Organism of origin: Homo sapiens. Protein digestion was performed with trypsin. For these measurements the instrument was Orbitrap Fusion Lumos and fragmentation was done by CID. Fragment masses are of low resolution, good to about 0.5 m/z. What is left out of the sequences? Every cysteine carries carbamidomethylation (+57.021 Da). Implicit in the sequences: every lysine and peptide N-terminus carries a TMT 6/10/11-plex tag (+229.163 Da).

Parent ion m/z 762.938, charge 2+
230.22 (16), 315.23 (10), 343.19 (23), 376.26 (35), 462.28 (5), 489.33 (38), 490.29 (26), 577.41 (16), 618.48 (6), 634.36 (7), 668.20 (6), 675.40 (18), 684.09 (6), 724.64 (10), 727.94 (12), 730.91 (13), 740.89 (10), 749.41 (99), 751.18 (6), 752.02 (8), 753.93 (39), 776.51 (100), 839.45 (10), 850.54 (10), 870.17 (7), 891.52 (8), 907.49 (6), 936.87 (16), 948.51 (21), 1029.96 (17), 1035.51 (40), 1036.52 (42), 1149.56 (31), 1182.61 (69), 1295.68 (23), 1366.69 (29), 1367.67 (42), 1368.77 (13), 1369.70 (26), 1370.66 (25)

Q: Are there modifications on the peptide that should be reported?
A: No, none to report.

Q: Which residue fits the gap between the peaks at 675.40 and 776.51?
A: It works out to 101.11, which fits threonine (T) (residue mass 101.05).

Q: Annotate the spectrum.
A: 376.26 is y1 +K | 489.33 is y2 +I | 618.48 is y3 +E | 675.40 is y4 +G | 776.51 is y5 +T | 891.52 is y6 +D | 948.51 is y7 +G | 1035.51 is y8 +S | 1182.61 is y9 +F | 343.19 is b1 +L | 490.29 is b2 +F | 577.41 is b3 +S | 634.36 is b4 +G | 749.41 is b5 +D | 850.54 is b6 +T | 907.49 is b7 +G | 1036.52 is b8 +E | 1149.56 is b9 +I | 315.23 is a1 | 462.28 is a2 | 753.93 is precursor-H2O^2

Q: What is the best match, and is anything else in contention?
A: LFSGDTGEIK
Reliability: 0.99

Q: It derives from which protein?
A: RuvB-like 2 (RUVBL2, Q9Y230), residues 260 to 269.

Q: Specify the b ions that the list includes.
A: b1, b2, b3, b4, b5, b6, b7, b8 and b9.

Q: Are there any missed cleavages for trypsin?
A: There are none.